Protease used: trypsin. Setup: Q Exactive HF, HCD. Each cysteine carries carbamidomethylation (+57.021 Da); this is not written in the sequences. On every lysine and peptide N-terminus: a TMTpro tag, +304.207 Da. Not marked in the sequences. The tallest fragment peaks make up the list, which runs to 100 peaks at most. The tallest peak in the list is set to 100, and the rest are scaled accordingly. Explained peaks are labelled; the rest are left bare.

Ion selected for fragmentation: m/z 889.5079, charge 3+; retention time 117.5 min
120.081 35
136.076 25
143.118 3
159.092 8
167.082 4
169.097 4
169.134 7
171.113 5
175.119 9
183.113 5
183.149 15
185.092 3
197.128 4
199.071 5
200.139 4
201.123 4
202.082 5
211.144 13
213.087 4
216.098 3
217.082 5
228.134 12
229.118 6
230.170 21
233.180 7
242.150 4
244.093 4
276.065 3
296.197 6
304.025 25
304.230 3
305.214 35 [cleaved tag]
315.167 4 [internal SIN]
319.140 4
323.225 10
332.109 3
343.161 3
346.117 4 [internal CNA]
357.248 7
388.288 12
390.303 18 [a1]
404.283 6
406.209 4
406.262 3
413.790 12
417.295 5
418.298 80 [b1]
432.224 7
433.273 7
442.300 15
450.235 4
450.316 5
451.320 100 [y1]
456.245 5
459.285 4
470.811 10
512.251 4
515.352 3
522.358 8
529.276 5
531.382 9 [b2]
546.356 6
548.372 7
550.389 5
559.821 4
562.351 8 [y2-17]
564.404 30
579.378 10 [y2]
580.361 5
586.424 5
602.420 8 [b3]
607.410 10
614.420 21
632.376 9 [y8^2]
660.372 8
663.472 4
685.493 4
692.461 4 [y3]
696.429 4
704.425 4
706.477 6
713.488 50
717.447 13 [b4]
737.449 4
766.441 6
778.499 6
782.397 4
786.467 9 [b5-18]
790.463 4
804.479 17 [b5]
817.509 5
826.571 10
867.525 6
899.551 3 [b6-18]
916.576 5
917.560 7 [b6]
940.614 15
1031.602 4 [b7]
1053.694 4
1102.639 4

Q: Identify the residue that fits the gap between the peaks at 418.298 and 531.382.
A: A gap of 113.084 fits leucine or isoleucine (L/I), residue mass 113.084.

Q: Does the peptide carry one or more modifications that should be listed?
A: No modifications to list.

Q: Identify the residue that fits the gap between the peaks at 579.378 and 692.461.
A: The residue mass of leucine or isoleucine (L/I) is 113.084, which matches the gap of 113.083.

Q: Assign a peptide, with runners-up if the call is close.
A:
1. ILADSINSEVGILCNALQK (99%)

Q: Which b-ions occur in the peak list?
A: b1, b2, b3, b4, b5, b6 and b7.